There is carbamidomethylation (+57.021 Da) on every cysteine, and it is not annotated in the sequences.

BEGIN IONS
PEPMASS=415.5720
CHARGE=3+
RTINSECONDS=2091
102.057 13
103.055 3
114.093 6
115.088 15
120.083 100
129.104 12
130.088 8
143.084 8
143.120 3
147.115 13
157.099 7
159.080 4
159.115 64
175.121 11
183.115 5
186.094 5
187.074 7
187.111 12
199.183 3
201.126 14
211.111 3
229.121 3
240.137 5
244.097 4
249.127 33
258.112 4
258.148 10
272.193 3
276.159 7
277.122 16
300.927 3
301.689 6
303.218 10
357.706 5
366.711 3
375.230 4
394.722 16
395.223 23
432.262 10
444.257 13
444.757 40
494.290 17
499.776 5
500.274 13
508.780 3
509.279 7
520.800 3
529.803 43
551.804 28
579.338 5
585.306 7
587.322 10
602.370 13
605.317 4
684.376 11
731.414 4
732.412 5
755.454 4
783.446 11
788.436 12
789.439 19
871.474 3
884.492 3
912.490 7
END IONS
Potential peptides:
#1 SVGRIEEVVEK - almost certain
PTMs: none | Molecular formula: C53H93N15O19 | Calculated mass: 1243.6772 Da | Explained intensity: 25% | Bond coverage: 5 of 10 | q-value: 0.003 | Organism: Carnobacterium divergens | Residues the ladder does not order: G3-V8
Assigned peaks:
102.057 imm. E
129.104 y1-H2O
130.088 y1-NH3
147.115 y1
159.115 a2
187.111 b2
258.148 y2-H2O
276.159 y2
375.230 y3
520.800 y9-H2O++
529.803 y9++
579.338 y10++

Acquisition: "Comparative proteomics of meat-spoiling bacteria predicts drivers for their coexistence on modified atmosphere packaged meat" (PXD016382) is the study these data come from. Sample conditions: material: bacterial cells; medium: meat simulation medium; time: exponential growth phase. Protein digestion was performed with trypsin. Which instrument and fragmentation? Q Exactive HF-X and HCD.